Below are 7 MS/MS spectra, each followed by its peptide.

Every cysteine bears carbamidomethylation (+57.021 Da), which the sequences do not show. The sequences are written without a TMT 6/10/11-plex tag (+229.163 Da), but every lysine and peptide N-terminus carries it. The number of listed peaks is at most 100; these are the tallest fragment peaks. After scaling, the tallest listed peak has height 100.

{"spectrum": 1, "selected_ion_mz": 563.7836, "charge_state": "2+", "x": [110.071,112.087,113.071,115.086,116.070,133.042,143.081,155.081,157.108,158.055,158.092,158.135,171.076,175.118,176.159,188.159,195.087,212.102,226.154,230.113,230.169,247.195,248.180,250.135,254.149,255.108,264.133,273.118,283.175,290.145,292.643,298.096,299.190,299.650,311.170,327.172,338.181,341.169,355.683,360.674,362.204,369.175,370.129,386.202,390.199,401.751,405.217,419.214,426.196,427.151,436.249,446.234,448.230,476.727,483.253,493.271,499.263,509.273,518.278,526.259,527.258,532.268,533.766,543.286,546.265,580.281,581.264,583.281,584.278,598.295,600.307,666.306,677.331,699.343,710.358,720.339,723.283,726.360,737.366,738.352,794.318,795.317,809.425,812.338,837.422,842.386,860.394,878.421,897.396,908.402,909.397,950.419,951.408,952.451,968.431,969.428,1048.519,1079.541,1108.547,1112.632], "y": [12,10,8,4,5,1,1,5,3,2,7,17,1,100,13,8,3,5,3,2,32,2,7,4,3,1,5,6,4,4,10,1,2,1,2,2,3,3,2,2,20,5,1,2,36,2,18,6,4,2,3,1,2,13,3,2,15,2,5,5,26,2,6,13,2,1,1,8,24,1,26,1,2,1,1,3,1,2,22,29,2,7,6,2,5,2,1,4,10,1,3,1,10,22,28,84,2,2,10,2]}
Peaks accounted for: y1 (175.118), y2 (290.145), y4 (446.234), y5 (543.286), y6 (600.307), y7 (737.366), b1 (390.199), b2 (527.258), b3 (584.278), b4++ (341.169), b5 (738.352), b6 (837.422), b6++ (419.214), b7 (952.451), b7++ (476.727), y1-H2O (157.108), y1-NH3 (158.092), y2-NH3 (273.118), y5-NH3 (526.259), y6-NH3 (583.281), b5-H2O (720.339), b5-H2O++ (360.674), a1 (362.204), a2 (499.263), a5 (710.358), a6 (809.425), internal GP (155.081), internal HG (195.087), internal GPG (212.102), internal PGV (254.149), internal GPGV (311.170), internal PGVD (369.175), immonium H (110.071), immonium R-NH3 (112.087), immonium C(cam) (133.042), tag ion (230.169)
Interpretation: CHGPGVDR
Est. probability: 99%
Source protein: Calponin-homology (CH) domain-containing protein (NEMVEDRAFT_v1g239614, A7RNL3) | Residues the ladder does not order: none

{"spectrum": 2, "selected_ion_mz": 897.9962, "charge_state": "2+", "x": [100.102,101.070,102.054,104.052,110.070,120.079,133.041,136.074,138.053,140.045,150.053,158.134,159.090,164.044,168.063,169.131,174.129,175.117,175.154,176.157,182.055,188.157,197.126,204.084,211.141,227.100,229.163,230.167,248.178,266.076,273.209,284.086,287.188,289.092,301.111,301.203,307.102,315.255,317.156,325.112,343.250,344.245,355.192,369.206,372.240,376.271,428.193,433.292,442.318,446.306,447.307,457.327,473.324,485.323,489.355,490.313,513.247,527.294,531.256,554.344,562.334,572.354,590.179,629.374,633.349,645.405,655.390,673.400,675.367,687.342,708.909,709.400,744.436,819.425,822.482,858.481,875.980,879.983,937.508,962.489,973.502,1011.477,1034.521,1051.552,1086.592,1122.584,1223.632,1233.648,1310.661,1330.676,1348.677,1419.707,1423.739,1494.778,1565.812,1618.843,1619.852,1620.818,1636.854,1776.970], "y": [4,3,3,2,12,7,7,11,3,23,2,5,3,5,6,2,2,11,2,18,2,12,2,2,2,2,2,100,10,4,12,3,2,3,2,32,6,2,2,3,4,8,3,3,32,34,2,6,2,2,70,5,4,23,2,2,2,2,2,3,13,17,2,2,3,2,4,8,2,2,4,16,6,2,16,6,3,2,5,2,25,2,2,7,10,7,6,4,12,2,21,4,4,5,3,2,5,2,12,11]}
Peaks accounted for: y1 (376.271), y2 (447.307), y3 (562.334), y4 (709.400), y5 (822.482), y6 (937.508), y7 (1051.552), y8 (1122.584), y9 (1223.632), y10 (1310.661), y11 (1423.739), y12 (1494.778), b1 (301.203), b2 (372.240), b3 (485.323), b4 (572.354), b5 (673.400), b6 (744.436), b7 (858.481), b8 (973.502), b9 (1086.592), b10 (1233.648), b11 (1348.677), b12 (1419.707), y7-NH3 (1034.521), b4-H2O (554.344), b5-H2O (655.390), b11-H2O (1330.676), a1 (273.209), a2 (344.245), a3 (457.327), a5 (645.405), internal AND (301.111), immonium F (120.079), tag ion (230.167)
Interpretation: AALSTANDIFDAK
Est. probability: 99%
Source protein: Uncharacterized protein (NEMVEDRAFT_v1g207295, A7S5X4) | Residues the ladder does not order: none

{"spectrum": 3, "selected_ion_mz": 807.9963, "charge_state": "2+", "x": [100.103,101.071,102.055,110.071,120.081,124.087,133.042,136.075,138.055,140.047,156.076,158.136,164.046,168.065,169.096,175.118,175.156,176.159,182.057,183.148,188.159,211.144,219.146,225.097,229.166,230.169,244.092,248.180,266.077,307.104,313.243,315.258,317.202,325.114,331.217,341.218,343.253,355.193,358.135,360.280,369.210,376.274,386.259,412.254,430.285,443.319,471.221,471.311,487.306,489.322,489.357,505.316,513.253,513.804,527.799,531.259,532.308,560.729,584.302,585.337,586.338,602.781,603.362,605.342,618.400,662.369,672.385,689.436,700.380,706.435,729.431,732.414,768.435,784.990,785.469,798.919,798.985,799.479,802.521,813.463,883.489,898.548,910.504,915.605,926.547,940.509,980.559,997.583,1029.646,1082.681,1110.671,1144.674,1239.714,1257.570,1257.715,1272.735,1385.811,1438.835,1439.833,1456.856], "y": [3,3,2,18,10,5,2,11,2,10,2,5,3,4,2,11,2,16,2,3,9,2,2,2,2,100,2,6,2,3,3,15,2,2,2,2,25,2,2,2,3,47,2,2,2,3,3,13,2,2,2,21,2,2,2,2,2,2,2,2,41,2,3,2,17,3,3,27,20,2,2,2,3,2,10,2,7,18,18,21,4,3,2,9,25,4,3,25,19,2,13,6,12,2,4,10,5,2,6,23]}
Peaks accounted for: y1 (376.274), y2 (505.316), y3 (618.400), y4 (689.436), y5 (802.521), y6 (915.605), y7 (1029.646), y8 (1144.674), y9 (1272.735), b1 (343.253), b2 (471.311), b3 (586.338), b4 (700.380), b5 (813.463), b6 (926.547), b7 (997.583), b8 (1110.671), b9 (1239.714), y2-H2O (487.306), b7-NH3 (980.559), a1 (315.258), a2 (443.319), a4 (672.385), a5 (785.469), a6 (898.548), prec-H2O++ (798.985), prec-NH3++ (799.479), internal QD (244.092), internal NLL (341.218), internal QDN (358.135), internal NLLA (412.254), internal QDNL (471.221), immonium Q (101.071), immonium E (102.055), tag ion (230.169)
Interpretation: LQDNLLALEK
Est. probability: 99%
Source protein: dynamin GTPase (NEMVEDRAFT_v1g174867, A7SVT4) | Residues the ladder does not order: none

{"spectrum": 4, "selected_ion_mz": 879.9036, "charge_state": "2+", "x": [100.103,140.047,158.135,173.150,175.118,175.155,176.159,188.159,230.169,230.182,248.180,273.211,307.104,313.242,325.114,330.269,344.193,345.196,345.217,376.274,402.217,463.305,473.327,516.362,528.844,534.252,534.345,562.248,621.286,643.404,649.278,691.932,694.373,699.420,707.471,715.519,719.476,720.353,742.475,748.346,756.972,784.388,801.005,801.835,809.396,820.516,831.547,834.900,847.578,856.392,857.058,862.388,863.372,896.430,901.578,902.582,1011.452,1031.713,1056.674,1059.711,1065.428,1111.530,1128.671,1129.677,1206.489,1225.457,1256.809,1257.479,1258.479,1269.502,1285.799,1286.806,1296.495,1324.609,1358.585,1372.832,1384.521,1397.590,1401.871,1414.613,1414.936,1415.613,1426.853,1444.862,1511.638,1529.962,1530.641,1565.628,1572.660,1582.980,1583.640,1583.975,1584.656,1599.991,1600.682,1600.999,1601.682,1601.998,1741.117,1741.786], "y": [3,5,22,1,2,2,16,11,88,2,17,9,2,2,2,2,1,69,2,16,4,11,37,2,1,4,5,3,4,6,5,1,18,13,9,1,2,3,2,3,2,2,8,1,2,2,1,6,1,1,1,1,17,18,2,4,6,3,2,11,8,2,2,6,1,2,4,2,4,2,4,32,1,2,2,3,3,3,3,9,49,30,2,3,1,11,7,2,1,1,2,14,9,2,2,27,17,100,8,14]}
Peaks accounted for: y1 (376.274), y2 (463.305), y3 (534.345), y4 (694.373), y5 (809.396), y6 (896.430), y7 (1011.452), y11 (1414.613), b1 (345.196), b2 (402.217), b3 (562.248), b4 (649.278), b5 (748.346), b6 (863.372), b8 (1065.428), b9 (1225.457), b10 (1296.495), y11-NH3 (1397.590), a3 (534.252), a4 (621.286), a5 (720.353), tag ion (230.169)
Interpretation: DGCSVDSDCASK
Est. probability: 99%
Source protein: Uncharacterized protein (NEMVEDRAFT_v1g207976, A7S7G8) | Residues the ladder does not order: none

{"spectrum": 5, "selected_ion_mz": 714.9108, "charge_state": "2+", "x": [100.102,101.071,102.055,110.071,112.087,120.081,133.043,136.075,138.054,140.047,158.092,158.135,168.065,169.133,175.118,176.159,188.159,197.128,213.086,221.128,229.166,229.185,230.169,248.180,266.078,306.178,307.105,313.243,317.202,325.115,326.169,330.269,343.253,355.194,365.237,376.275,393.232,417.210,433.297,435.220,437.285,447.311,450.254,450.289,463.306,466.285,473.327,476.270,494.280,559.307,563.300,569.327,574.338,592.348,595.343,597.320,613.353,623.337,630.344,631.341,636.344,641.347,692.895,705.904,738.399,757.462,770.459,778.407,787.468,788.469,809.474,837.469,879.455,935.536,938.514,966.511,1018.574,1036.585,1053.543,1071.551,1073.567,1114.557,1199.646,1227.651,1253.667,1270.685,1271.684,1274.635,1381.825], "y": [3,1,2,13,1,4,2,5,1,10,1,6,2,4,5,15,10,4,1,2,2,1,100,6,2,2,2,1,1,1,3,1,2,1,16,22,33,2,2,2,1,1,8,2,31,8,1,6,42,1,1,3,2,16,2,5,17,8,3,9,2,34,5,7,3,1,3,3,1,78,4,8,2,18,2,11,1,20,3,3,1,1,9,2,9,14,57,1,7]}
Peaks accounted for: y1 (376.275), y2 (463.306), y3 (592.348), y5 (788.469), y6 (935.536), y7 (1036.585), b1 (393.232), b2 (494.280), b3 (641.347), b4 (738.399), b5 (837.469), b6 (966.511), b7 (1053.543), y3-H2O (574.338), y5-H2O (770.459), y7-H2O (1018.574), b2-H2O (476.270), b3-H2O (623.337), a1 (365.237), a2 (466.285), a3 (613.353), a5 (809.474), a6 (938.514), prec-H2O++ (705.904), internal PV-CO (169.133), internal PV (197.128), internal PVE (326.169), immonium E (102.055), immonium F (120.081), immonium Y (136.075), tag ion (230.169)
Interpretation: YTFPVESK
Est. probability: 99%
Source protein: Guanine deaminase (NEMVEDRAFT_v1g244236, A7SC37) | Residues the ladder does not order: none

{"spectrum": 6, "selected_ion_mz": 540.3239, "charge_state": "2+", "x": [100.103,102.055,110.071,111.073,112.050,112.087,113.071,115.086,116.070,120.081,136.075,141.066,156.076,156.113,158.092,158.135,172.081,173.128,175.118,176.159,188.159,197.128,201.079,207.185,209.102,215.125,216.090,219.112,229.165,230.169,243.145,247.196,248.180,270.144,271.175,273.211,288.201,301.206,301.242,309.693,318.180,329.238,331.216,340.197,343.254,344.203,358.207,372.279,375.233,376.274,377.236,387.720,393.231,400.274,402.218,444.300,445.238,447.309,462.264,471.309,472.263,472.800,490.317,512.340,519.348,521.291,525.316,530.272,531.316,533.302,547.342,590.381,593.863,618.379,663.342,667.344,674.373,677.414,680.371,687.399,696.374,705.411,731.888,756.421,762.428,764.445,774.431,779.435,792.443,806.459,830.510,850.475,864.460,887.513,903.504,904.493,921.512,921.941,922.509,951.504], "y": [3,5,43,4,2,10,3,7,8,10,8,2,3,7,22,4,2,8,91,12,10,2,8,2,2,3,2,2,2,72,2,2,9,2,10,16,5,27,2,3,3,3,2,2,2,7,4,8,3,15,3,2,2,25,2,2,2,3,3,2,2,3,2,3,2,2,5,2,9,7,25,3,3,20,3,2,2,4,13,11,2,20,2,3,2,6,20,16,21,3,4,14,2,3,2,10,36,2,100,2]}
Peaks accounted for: y1 (175.118), y2 (288.201), y3 (375.233), y4 (462.264), y5 (533.302), y6 (680.371), y7 (779.435), b1 (301.206), b2 (400.274), b3 (547.342), b4 (618.379), b5 (705.411), b6 (792.443), y1-NH3 (158.092), y2-NH3 (271.175), y3-NH3 (358.207), y4-NH3 (445.238), y6-NH3 (663.342), b5-H2O (687.399), b6-H2O (774.431), b7-H2O (887.513), a1 (273.211), a2 (372.279), a3 (519.348), a4 (590.381), a5 (677.414), a6 (764.445), prec-H2O++ (531.316), internal FA (219.112), internal VFA (318.180), immonium R-NH3 (112.087), immonium F (120.081), tag ion (230.169)
Interpretation: AVFASSLR
Est. probability: 99%
Source protein: Uncharacterized protein (NEMVEDRAFT_v1g198360, A7RKB3) | Residues the ladder does not order: none

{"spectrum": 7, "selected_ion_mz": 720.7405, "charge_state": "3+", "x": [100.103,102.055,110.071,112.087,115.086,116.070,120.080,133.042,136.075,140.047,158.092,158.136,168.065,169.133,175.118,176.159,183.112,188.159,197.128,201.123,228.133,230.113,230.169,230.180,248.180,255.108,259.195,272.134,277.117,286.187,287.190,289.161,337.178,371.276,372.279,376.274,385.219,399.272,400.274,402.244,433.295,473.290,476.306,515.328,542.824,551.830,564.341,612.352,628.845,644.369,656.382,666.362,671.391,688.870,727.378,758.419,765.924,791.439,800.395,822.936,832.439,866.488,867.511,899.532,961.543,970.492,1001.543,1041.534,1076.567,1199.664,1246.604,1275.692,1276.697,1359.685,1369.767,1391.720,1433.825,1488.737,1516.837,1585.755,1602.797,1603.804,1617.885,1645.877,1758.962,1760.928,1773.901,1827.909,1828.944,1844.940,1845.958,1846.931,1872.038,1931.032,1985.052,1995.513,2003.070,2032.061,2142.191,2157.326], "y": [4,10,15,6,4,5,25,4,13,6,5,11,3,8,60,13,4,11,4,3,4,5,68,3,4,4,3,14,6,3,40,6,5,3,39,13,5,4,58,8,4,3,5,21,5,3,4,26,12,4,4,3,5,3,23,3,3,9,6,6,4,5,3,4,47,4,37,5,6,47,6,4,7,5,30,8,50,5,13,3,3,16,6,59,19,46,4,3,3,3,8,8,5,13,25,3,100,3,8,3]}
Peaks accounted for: y1 (175.118), y2 (289.161), y3 (402.244), y4 (515.328), y5 (644.369), y6 (791.439), y8 (961.543), y9 (1076.567), y10 (1433.825), y12++ (832.439), y13 (1760.928), b1 (287.190), b2 (400.274), b4 (612.352), b5 (727.378), b6++ (542.824), b7 (1199.664), b8++ (628.845), b9 (1369.767), b10 (1516.837), b11 (1645.877), b12 (1758.962), b13 (1872.038), y1-NH3 (158.092), y2-NH3 (272.134), y3-NH3 (385.219), y11-H2O++ (765.924), a1 (259.195), a2 (372.279), a11 (1617.885), internal IN (228.133), internal FE (277.117), internal DK (473.290), internal PDDKD (800.395), immonium E (102.055), immonium R-NH3 (112.087), immonium F (120.080), tag ion (230.169)
Interpretation: GIPDDKDGLFEIINR
Est. probability: 99%
Source protein: ubiquitinyl hydrolase 1 (NEMVEDRAFT_v1g172156, A7SMM5) | Residues the ladder does not order: none

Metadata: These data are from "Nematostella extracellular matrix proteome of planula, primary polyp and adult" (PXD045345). organism=Nematostella vectensis. Enzyme: trypsin. Measurements were performed with Q Exactive as the instrument.